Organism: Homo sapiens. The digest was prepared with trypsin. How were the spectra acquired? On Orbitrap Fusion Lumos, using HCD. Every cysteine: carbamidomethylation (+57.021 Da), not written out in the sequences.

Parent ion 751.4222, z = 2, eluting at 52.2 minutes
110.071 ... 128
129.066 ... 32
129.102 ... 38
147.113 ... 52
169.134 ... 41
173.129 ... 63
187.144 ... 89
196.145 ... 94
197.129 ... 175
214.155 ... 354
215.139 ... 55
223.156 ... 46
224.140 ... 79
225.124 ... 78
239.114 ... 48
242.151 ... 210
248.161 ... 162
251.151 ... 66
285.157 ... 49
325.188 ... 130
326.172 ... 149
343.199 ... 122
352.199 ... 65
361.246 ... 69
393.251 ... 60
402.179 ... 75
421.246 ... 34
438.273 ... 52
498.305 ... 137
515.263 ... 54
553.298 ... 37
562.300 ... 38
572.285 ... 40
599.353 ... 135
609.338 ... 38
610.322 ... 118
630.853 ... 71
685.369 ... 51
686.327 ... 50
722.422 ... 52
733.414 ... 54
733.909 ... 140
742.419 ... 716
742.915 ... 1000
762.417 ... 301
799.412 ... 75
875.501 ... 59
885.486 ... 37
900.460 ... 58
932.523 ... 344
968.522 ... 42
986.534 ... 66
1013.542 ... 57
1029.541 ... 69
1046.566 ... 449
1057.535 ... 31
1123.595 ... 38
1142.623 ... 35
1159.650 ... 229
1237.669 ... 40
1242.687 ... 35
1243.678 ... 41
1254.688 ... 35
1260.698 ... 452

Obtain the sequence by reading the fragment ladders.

The 2+ precursor ion, m/z 751.4222, has neutral mass 1500.830 Da.

From a start of water plus a proton (19.018), the y ions read from the C-terminal end:
y1 147.113: +128.095 = K
y2 248.161: +101.048 = T
y3 361.246: +113.085 = L/I
y4 498.305: +137.059 = H
y5 599.353: +101.048 = T
y6 762.417: +163.064 = Y
y7 875.501: +113.084 = L/I
y8 932.523: +57.022 = G
y9 1046.566: +114.043 = N
y10 1159.650: +113.084 = L/I
y11 1260.698: +101.048 = T
Intact peptide (MH+) less the final y ion: 241.14 = tentatively L/I + Q, order unknown

b series, read from the N-terminus, beginning at a proton (1.007):
b2 242.151: +241.144 = tentatively L/I + Q, order unknown
b3 343.199: +101.048 = T
b 1254.688: +911.489 = unidentified residues
Gap between the last b ion and the whole peptide (MH+, less water): 229.14 = tentatively K + T, order unknown

Sequence with mass gaps: [241.144]TLNGLYTHLTK. I and L are not distinguished.

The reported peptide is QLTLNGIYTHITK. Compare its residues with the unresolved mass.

The gap of 241.144 is QL, calculated 241.143.
Total: 1500.830 Da calculated, 1500.830 Da from the precursor.

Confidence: very high
Fragment annotation: y1 (147.113) | y2 (248.161) | y3 (361.246) | y4 (498.305) | y5 (599.353) | y6 (762.417) | y7 (875.501) | y8 (932.523) | y9 (1046.566) | y10 (1159.650) | y11 (1260.698) | y11 2+ (630.853) | b2 (242.151) | b3 (343.199) | b11 (1254.688) | y1-H2O (129.102) | y9-NH3 (1029.541) | y10-NH3 (1142.623) | y11-H2O (1242.687) | y11-NH3 (1243.678) | b2-H2O (224.140) | b2-NH3 (225.124) | b3-H2O (325.188) | b3-NH3 (326.172) | b4-H2O (438.273) | b5-NH3 (553.298) | b6-H2O (609.338) | b6-NH3 (610.322) | b7-H2O (722.422) | b8-H2O (885.486) | b9-H2O (986.534) | b10-H2O (1123.595) | b10-H2O 2+ (562.300) | b11-NH3 (1237.669) | a2 (214.155) | precursor-H2O 2+ (742.419) | precursor-NH3 2+ (742.915) | internal LT-CO (187.144) | internal LT-H2O (197.129) | internal LT (215.139) | internal HI-CO (223.156) | internal TH (239.114) | internal HI (251.151) | internal LNG (285.157) | internal THI (352.199) | internal YTH (402.179) | internal IYTH (515.263) | imm H (110.071)